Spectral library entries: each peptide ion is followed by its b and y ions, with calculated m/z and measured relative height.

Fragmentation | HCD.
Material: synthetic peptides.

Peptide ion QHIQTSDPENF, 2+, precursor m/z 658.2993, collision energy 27
166.086, 330 = y1
266.125, 200 = b2
280.129, 560 = y2
379.209, 270 = b3
506.225, 470 = y4
507.267, 160 = b4
518.738, 110 = b9^2
695.347, 150 = b6
810.374, 1000 = b7
1036.469, 730 = b9
1150.512, 200 = b10

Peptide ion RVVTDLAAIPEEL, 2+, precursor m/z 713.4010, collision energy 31
132.102, 30 = y1
261.145, 60 = y2
378.224, 30 = b7^2
390.187, 30 = y3
413.743, 30 = b8^2
487.240, 750 = y4
571.320, 70 = b5
600.324, 40 = y5
684.404, 30 = b6
755.441, 60 = b7
826.478, 340 = b8
939.562, 1000 = b9
1165.658, 50 = b11

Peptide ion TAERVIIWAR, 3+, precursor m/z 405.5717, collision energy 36
173.092, 230 = b2
175.119, 930 = y1
229.622, 90 = b4^2
246.156, 340 = y2
279.156, 20 = b5^2
432.235, 1000 = y3
457.290, 270 = y7^2
458.236, 670 = b4
521.811, 450 = y8^2
545.319, 680 = y4
557.330, 870 = y9^2
658.404, 340 = y5
670.388, 240 = b6
757.472, 290 = y6

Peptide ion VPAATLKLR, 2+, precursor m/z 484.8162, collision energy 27
175.119, 10 = y1
197.128, 50 = b2
268.166, 20 = b3
339.203, 20 = b4
351.237, 20 = y6^2
386.756, 40 = y7^2
416.298, 20 = y3
435.282, 1000 = y8^2
529.382, 20 = y4
630.430, 70 = y5
701.467, 80 = y6
772.504, 160 = y7
869.557, 60 = y8

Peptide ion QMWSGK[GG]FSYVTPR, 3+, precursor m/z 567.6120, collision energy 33
175.119, 140 = y1
236.648, 40 = y4^2
260.106, 120 = b2
272.172, 250 = y2
373.219, 600 = y3
446.186, 60 = b3
472.288, 780 = y4
556.298, 50 = y8^2
628.325, 60 = y10^2
635.351, 750 = y5
721.365, 50 = y11^2
722.383, 1000 = y6
869.452, 570 = y7
1111.589, 40 = y8
1168.611, 70 = y9
1255.643, 60 = y10

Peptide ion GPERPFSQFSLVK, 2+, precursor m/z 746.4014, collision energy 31
147.113, 870 = y1
155.081, 60 = b2
246.181, 780 = y2
284.124, 50 = b3
359.265, 190 = y3
440.225, 310 = b4
446.297, 230 = y4
450.222, 210 = b8^2
523.756, 300 = b9^2
567.272, 850 = b10^2
593.366, 130 = y5
604.843, 200 = y10^2
623.814, 360 = b11^2
669.364, 20 = y11^2
673.349, 100 = b12^2
684.346, 140 = b6
717.891, 20 = y12^2
721.424, 20 = y6
771.378, 130 = b7
808.456, 80 = y7
899.437, 350 = b8
1046.505, 290 = b9
1052.578, 310 = y9
1133.537, 600 = b10
1246.621, 1000 = b11
1345.690, 550 = b12

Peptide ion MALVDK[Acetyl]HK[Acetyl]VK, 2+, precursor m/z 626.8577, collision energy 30
147.113, 190 = y1
203.085, 840 = b2
246.181, 100 = y2
316.169, 700 = b3
362.229, 40 = y5^2
415.237, 80 = b4
416.287, 180 = y3
419.743, 140 = y6^2
469.277, 330 = y7^2
504.271, 40 = b8^2
525.819, 850 = y8^2
530.264, 40 = b5
553.346, 270 = y4
553.805, 10 = b9^2
561.338, 400 = y9^2
700.370, 10 = b6
723.451, 320 = y5
837.429, 50 = b7
838.478, 1000 = y6
937.547, 760 = y7
1007.534, 110 = b8
1050.631, 370 = y8
1106.603, 130 = b9
1121.668, 140 = y9

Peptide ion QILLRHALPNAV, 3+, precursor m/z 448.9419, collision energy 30
118.086, 1000 = y1
189.123, 380 = y2
242.150, 230 = b2
381.243, 120 = b6^2
416.761, 460 = b7^2
473.303, 810 = b8^2
513.303, 250 = y5
521.830, 160 = b9^2
578.851, 630 = b10^2
614.370, 200 = b11^2
761.478, 110 = b6
832.515, 150 = b7
945.599, 820 = b8

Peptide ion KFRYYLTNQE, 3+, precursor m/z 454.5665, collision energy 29
148.060, 1000 = y1
276.119, 51 = y2
276.171, 13 = b2
379.703, 192 = b5^2
432.272, 51 = b3
436.245, 949 = b6^2
486.769, 744 = b7^2
543.790, 718 = b8^2
595.335, 26 = b4
607.819, 179 = b9^2
758.398, 90 = b5
871.482, 128 = b6
972.530, 51 = b7
1086.573, 64 = b8

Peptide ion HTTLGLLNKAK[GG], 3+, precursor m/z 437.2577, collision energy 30
239.114, 230 = b2
255.637, 20 = b5^2
261.156, 100 = y1
332.193, 200 = y2
340.162, 90 = b3
344.211, 30 = y5^2
453.246, 100 = b4
460.288, 230 = y3
510.267, 1000 = b5
525.309, 50 = b10^2
574.331, 540 = y4
623.351, 670 = b6
687.415, 210 = y5
736.435, 60 = b7
800.499, 50 = y6
850.478, 30 = b8
857.520, 20 = y7

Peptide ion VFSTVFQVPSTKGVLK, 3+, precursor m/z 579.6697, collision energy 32
147.113, 90 = y1
247.144, 230 = b2
260.197, 50 = y2
334.176, 20 = b3
415.261, 150 = y8^2
416.287, 50 = y4
435.224, 70 = b4
464.795, 20 = y9^2
528.824, 20 = y10^2
534.292, 40 = b5
544.382, 20 = y5
602.358, 180 = y11^2
645.429, 20 = y6
651.893, 90 = y12^2
702.417, 40 = y13^2
732.461, 50 = y7
745.932, 230 = y14^2
809.419, 30 = b7
819.467, 80 = y15^2
829.514, 1000 = y8
928.583, 190 = y9
1056.641, 90 = y10
1203.710, 110 = y11
1302.778, 10 = y12

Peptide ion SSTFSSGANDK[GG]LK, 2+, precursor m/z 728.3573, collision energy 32
147.113, 80 = y1
175.071, 70 = b2
260.197, 50 = y2
276.119, 100 = b3
423.187, 30 = b4
473.751, 40 = y8^2
502.335, 180 = y3
510.219, 20 = b5
517.267, 40 = y9^2
590.801, 50 = y10^2
617.362, 120 = y4
641.325, 20 = y11^2
731.405, 190 = y5
802.442, 160 = y6
859.463, 530 = y7
946.495, 720 = y8
1033.527, 1000 = y9
1180.596, 270 = y10
1281.643, 50 = y11